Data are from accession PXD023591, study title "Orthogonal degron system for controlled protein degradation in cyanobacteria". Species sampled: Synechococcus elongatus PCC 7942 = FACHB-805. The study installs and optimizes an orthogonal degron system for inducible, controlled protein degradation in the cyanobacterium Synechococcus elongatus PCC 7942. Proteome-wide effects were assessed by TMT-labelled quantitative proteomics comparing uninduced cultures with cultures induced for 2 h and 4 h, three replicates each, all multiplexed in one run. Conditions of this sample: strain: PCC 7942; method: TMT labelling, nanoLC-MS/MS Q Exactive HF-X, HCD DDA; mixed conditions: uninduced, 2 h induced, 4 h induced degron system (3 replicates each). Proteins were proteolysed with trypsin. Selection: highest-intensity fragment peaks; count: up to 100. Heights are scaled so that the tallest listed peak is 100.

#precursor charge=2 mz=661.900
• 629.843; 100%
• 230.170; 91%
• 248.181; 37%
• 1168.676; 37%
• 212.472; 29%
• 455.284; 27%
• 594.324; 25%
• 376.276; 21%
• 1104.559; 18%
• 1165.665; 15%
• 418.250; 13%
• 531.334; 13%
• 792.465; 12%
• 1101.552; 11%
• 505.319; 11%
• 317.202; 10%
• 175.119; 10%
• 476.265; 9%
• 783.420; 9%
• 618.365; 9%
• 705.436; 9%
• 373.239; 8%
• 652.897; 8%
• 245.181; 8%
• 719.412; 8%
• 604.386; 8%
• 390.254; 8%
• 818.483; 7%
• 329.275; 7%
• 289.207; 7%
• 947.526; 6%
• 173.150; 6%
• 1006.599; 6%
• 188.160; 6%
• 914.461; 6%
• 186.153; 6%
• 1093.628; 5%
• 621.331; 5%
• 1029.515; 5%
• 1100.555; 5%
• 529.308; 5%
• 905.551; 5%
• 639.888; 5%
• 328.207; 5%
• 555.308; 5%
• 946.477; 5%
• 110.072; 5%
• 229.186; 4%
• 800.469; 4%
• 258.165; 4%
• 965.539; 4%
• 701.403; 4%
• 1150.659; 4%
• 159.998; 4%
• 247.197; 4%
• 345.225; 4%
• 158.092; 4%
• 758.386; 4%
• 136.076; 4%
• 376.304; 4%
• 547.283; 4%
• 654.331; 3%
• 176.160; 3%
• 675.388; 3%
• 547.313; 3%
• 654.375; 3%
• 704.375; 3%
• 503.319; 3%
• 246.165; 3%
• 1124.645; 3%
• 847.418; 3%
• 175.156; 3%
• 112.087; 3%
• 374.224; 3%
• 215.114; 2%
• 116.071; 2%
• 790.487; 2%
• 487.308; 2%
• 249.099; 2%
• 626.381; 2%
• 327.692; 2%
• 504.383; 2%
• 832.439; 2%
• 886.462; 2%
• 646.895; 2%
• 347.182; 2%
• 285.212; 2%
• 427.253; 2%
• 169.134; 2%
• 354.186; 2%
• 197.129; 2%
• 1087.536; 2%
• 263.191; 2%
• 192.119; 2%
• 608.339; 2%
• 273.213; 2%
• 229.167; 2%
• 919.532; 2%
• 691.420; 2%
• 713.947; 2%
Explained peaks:
376.276 → y1 +K(tmt)
505.319 → y2 +E
604.386 → y3 +V
705.436 → y4 +T
792.465 → y5 +S
905.551 → y6 +L
1006.599 → y7 +T
317.202 → b1 +(tmt)-S
418.250 → b2 +T
531.334 → b3 +L
618.365 → b4 +S
719.412 → b5 +T
818.483 → b6 +V
947.526 → b7 +E
487.308 → y2-H2O
701.403 → b5-H2O
800.469 → b6-H2O
289.207 → a1
390.254 → a2
691.420 → a5
790.487 → a6
919.532 → a7
652.897 → parent-H2O 2+
230.170 → tag ion
Leading candidate: (tmt)-STLSTVEK(tmt) (firm, 99%)
Modifications: a TMT 6/10/11-plex tag on the N-terminus and a TMT 6/10/11-plex tag on K8; Molecular formula: C52[13C]8H105N11[15N]2O19; Monoisotopic mass: 1321.7859 Da; Explained intensity: 33%; Backbone bonds with an ion: 7 of 7; From protein: Phycobiliprotein ApcE (apcE, P28035); Location: 277-284; Organism: Synechococcus sp.; Neutral mass: 1321.785 Da; Residues whose order the peaks leave open: none